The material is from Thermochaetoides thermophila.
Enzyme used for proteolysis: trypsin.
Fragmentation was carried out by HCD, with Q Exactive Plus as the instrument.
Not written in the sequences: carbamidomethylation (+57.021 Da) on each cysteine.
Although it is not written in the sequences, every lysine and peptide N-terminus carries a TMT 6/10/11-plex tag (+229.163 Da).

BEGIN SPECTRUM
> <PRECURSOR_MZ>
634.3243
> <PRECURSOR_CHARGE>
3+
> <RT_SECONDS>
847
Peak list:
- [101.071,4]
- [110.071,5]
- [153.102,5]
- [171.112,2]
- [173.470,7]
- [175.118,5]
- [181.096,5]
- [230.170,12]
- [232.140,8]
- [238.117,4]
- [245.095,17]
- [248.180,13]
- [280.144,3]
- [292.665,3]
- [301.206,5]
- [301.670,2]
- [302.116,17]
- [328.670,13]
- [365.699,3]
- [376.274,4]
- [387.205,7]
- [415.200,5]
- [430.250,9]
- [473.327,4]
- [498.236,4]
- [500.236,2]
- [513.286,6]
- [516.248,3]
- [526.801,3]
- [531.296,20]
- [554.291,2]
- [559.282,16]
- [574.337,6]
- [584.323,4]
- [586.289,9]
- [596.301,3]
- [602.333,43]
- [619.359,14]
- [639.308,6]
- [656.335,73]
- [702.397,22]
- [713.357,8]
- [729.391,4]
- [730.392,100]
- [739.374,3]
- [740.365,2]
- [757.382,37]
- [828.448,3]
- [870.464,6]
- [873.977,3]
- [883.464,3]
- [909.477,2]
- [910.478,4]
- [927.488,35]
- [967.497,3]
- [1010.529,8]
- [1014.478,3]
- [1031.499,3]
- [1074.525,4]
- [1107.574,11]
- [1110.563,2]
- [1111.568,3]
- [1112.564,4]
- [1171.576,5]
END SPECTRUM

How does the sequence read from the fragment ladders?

Neutral precursor mass: 1899.951 Da, from m/z 634.3243 at charge 3+.

The y ions, taken from the C-terminus, build up from water plus a proton (19.018):
y1 175.118: +156.100 = R
y2 232.140: +57.022 = G
y ion 559.282: +327.142 = an unread stretch
y ion 656.335: +97.053 = P
y ion 757.382: +101.047 = T
y ion 870.464: +113.082 = L/I
y ion 927.488: +57.024 = G
y ion 1074.525: +147.037 = M(+15.99)
y ion 1171.576: +97.051 = P
Last y ion to whole peptide (MH+): 729.38 = an unread stretch

The b series is read from the N-terminus and starts from a proton (1.007):
b1 301.206: +300.199 = A with the terminal +229.16
b2 430.250: +129.044 = E
b3 531.296: +101.046 = T
b4 602.333: +71.037 = A
b5 730.392: +128.059 = Q
b ion 1031.499: +301.107 = possibly D + W (order not shown)

The steps fix AETAQPM[Oxidation]GLTP{327.142}GR, where a mass stands for residues that they leave open. L is written for L/I.

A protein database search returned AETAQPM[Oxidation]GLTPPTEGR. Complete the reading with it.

327.142 Da is PTE, whose residues add up to 327.143.
Whole peptide: calculated 1899.956 Da, measured 1899.951.

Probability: 99%
Assignments: {"730.392": "b5+", "656.335": "y6+", "602.333": "b4+", "757.382": "y7+", "927.488": "y9+", "702.397": "a5+", "531.296": "b3+", "245.095": "PM[Oxidation] internal", "302.116": "PM[Oxidation]G internal", "559.282": "y5+", "328.670": "y6++", "230.170": "whole tag", "1107.574": "y11-CH4SO+", "586.289": "y11++", "430.250": "b2+", "1010.529": "y10-CH4SO+", "232.140": "y2+", "639.308": "y6-NH3+", "513.286": "b3-H2O+", "870.464": "y8+", "574.337": "a4+", "181.096": "y3++", "1171.576": "y11+", "175.118": "y1+", "415.200": "PM[Oxidation]GL internal", "301.206": "b1+", "101.071": "imm Q", "1074.525": "y10+", "584.323": "b4-H2O+", "910.478": "b7-CH4SO+", "1031.499": "b8+", "280.144": "y5++", "1014.478": "b8-NH3+", "739.374": "y7-H2O+", "516.248": "PM[Oxidation]GLT internal", "967.497": "b8-CH4SO+", "554.291": "y11-CH4SO++", "909.477": "y9-H2O+", "171.112": "GL internal"}